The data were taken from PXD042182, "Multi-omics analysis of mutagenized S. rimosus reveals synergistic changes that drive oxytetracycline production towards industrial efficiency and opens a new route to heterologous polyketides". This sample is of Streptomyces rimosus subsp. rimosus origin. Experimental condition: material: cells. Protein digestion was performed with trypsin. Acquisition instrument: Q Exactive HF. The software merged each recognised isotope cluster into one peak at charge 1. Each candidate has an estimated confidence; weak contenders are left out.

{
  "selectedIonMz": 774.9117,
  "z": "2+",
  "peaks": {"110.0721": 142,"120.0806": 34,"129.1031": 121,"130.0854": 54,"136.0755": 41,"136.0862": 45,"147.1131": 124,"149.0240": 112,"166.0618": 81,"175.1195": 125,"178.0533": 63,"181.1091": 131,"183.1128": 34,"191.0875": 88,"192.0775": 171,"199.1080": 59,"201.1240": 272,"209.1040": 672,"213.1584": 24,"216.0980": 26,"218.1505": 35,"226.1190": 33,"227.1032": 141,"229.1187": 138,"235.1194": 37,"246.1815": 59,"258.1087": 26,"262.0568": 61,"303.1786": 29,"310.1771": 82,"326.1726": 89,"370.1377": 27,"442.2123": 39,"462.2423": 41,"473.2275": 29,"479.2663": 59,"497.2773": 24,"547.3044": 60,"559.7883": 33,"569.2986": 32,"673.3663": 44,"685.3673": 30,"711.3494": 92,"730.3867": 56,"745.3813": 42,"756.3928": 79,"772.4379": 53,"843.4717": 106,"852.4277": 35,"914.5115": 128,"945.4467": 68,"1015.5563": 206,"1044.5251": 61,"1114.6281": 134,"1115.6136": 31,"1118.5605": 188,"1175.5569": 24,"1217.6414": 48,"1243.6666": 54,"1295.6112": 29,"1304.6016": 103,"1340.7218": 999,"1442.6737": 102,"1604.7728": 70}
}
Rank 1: AHPEVTAAVQEAVAR
Reliability: 99%
Mods: none; Formula: C66H109N21O22; Monoisotopic mass: 1547.8056 Da; Mass error: +2.1 ppm; Protein's organism: Streptomyces rimosus; Precursor neutral mass: 1547.809 Da; Stretches of unproven order: A1-H2, Q10-A14
Interpreted peaks:
  110.0721 Imm-H
  175.1195 y1
  181.1091 a2
  183.1128 internal VT-H2O
  199.1080 internal PE-CO
  201.1240 internal VT
  209.1040 b2
  227.1032 internal PE
  229.1187 internal EV
  235.1194 internal HP
  258.1087 internal QE
  326.1726 internal PEV
  569.2986 internal PEVTAA
  673.3663 y6
  730.3867 y14-H2O(2+)
  772.4379 y7
  843.4717 y8
  914.5115 y9
  1015.5563 y10
  1114.6281 y11
  1243.6666 y12
  1340.7218 y13